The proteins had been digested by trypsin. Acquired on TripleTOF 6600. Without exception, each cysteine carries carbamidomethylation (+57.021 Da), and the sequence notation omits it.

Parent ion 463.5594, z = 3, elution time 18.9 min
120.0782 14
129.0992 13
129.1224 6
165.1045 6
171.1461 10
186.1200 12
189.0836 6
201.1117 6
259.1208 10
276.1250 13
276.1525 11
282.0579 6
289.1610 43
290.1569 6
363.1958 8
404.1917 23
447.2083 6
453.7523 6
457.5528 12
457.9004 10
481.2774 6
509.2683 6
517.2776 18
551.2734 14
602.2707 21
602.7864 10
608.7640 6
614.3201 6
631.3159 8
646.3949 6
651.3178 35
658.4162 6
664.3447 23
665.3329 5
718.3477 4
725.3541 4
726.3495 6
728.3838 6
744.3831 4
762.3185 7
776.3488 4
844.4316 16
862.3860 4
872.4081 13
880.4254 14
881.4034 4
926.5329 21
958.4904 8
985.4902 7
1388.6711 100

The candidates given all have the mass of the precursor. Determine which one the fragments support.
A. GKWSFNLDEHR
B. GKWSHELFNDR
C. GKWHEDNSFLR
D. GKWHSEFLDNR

Answer D: GKWHSEFLDNR.

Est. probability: 99%
Peaks accounted for: 289.16 (y2); 404.19 (y3); 517.28 (y4); 664.34 (y5); 880.43 (y7); 602.27 (y9(2+)); 186.12 (b2); 509.27 (b4); 872.41 (b7); 985.49 (b8); 776.35 (y6-17); 457.55 (prec-18(3+)); 1388.67 (prec); 120.08 (immonium F)